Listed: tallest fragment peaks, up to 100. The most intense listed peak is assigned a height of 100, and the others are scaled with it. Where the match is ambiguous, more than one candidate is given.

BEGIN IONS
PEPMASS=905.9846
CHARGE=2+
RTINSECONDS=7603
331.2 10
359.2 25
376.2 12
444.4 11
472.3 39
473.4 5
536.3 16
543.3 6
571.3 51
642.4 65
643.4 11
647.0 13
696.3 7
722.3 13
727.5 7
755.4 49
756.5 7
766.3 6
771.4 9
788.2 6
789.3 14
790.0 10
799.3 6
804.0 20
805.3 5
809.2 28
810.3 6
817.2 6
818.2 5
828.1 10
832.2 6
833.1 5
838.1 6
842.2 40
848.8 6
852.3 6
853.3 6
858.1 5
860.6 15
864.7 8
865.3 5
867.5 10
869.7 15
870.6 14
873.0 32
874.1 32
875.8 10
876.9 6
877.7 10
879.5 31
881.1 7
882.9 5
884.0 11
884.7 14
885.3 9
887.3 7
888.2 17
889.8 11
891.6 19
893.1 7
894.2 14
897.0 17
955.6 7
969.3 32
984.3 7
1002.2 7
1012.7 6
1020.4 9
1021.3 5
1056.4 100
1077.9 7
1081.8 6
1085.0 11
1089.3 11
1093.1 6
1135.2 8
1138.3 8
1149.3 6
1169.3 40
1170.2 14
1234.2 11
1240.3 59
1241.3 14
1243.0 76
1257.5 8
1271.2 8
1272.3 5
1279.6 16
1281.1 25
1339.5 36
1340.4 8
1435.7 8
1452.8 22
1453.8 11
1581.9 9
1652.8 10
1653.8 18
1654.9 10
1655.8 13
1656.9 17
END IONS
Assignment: (+229.16)-EIVAISC(+57.02)SWC(+57.02)K(+229.16)
Confidence in the match: 99%
Theoretical neutral mass: 1809.9523 Da
Precursor error: +1.3 ppm
Explained intensity: 50%
Measured neutral mass: 1809.955 Da
Fragment matches: 376.2 -> y1 +K(+229.16), 536.3 -> y2 +C(+57.02), 722.3 -> y3 +W, 809.2 -> y4 +S, 969.3 -> y5 +C(+57.02), 1056.4 -> y6 +S, 1169.3 -> y7 +I, 1240.3 -> y8 +A, 1339.5 -> y9 +V, 1452.8 -> y10 +I, 359.2 -> b1 +(+229.16)-E, 472.3 -> b2 +I, 571.3 -> b3 +V, 642.4 -> b4 +A, 755.4 -> b5 +I, 842.2 -> b6 +S, 1089.3 -> b8 +C(+57.02)S, 1435.7 -> b10 +WC(+57.02), 1257.5 -> b9-H2O, 331.2 -> a1, 444.4 -> a2, 543.3 -> a3, 897.0 -> precursor-H2O++, 473.4 -> b2 isotope, 643.4 -> b4 isotope, 756.5 -> b5 isotope, 810.3 -> y4 isotope, 1170.2 -> y7 isotope, 1241.3 -> y8 isotope, 1340.4 -> y9 isotope, 1453.8 -> y10 isotope

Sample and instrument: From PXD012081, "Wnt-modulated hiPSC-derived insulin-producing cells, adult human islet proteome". This sample is of Homo sapiens origin. Experimental condition: run type: fraction series; material: hiPSC-derived pancreatic endocrine cells and adult pancreatic islets (mixed in TMT pool); extract: basic pH reversed-phase peptide fraction. Protein cleavage by trypsin. Fragmentation was carried out by CID, with Orbitrap Fusion as the instrument. Low-resolution MS/MS; allow 0.5 m/z on fragment masses.